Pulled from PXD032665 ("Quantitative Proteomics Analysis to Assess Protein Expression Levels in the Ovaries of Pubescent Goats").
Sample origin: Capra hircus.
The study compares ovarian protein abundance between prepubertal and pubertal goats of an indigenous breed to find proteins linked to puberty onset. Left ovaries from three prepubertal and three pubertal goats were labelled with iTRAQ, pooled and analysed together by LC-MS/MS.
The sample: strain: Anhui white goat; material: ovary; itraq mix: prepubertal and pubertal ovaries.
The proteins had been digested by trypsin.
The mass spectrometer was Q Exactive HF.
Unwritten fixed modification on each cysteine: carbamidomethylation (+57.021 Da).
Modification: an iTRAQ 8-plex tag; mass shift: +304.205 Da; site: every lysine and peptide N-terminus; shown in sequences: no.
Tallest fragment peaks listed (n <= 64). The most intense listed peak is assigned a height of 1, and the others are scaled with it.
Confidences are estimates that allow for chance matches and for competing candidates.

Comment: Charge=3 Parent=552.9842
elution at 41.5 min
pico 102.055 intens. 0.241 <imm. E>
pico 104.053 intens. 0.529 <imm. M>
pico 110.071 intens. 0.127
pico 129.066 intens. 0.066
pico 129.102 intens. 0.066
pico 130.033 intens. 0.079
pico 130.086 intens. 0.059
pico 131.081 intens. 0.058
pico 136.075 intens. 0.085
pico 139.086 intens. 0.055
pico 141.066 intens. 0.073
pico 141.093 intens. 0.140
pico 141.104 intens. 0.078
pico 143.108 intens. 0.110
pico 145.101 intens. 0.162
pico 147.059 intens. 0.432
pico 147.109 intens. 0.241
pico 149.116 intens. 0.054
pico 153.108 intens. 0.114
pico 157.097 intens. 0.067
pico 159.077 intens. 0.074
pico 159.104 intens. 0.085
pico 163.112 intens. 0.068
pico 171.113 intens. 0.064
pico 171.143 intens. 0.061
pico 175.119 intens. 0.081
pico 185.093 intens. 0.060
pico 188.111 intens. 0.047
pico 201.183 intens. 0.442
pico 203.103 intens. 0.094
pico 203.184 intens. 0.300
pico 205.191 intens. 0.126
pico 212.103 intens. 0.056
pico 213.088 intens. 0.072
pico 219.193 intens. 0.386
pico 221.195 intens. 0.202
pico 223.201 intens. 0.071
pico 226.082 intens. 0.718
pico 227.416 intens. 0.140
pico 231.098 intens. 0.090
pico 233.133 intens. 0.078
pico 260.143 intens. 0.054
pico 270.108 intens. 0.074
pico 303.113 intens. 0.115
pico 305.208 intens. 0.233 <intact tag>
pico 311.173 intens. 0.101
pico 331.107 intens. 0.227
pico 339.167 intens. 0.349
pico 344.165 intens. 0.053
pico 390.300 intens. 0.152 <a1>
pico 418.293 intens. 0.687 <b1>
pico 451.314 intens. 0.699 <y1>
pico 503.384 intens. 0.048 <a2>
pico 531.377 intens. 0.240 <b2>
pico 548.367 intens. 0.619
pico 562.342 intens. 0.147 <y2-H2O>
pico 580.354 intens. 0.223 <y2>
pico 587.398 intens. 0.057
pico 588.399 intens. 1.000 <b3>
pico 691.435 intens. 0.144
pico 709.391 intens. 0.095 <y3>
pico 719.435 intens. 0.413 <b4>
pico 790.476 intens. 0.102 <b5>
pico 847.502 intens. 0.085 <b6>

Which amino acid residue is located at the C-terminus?
Lysine (K).

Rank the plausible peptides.
LLGMAGTEEK
Conf.: firm

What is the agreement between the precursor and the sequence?
The calculated m/z equals 552.9865; accordingly, the error equals -4.2 ppm.

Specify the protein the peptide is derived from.
Vesicle transport through interaction with t-SNAREs homolog 1B (VTI1B, A0A452G8B7), residues 32 to 41; it is shared, with other genes numbering 1.

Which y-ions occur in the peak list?
y1, y2 and y3.

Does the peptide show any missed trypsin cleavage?
Zero missed sites.